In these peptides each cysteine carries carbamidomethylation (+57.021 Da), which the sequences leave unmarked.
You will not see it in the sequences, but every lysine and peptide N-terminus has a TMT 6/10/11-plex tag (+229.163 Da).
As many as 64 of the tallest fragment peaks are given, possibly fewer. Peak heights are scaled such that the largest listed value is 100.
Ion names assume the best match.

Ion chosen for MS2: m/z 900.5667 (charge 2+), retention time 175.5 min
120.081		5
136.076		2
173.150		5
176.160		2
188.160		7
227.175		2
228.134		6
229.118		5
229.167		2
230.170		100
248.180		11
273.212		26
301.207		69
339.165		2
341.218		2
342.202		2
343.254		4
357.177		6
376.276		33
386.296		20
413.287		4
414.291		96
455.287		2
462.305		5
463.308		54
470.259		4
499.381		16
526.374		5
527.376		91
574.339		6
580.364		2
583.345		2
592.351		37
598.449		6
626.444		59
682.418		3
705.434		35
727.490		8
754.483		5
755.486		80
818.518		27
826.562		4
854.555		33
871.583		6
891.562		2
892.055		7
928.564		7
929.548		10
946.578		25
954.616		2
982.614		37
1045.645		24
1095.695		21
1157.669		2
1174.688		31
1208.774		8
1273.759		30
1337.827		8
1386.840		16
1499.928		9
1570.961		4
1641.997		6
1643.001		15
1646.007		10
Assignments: 376.276: y1 | 463.308: y2 | 592.351: y3 | 705.434: y4 | 818.518: y5 | 946.578: y6 | 1045.645: y7 | 1174.688: y8 | 1273.759: y9 | 1386.840: y10 | 1499.928: y11 | 301.207: b1 | 414.291: b2 | 527.376: b3 | 626.444: b4 | 755.486: b5 | 854.555: b6 | 982.614: b7 | 1095.695: b8 | 1208.774: b9 | 1337.827: b10 | 574.339: y3-H2O | 928.564: y6-H2O | 929.548: y6-NH3 | 1157.669: y8-NH3 | 273.212: a1 | 386.296: a2 | 499.381: a3 | 598.449: a4 | 727.490: a5 | 826.562: a6 | 954.616: a7 | 891.562: parent-H2O²⁺ | 892.055: parent-NH3²⁺ | 227.175: int. LL | 228.134: int. VQ | 229.118: int. VE | 339.165: int. EVQ-H2O | 341.218: int. VQL | 342.202: int. LVE | 357.177: int. EVQ | 455.287: int. LLVE | 470.259: int. EVQL | 230.170: intact tag
Interpretation: ALLVEVQLLESK
Probability: 99%
Modifications: only the fixed ones
Precursor mass error: +0.8 ppm
Backbone bonds with an ion: 11 of 11
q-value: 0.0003
From protein: 26S proteasome non-ATPase regulatory subunit 11 (PSMD11, O00231)
Taxon: Homo sapiens
Neutral mass: 1799.119 Da

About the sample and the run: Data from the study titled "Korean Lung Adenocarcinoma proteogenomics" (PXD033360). Taxonomy: Homo sapiens. Experimental condition: material: lung tissue; clinical group: never-smoker lung adenocarcinoma without EGFR or ALK alteration; extract: tryptic peptides, high-pH reversed-phase fraction, global proteome; fraction: 14. The protease here was trypsin. Note that the data were acquired on Q Exactive with HCD fragmentation.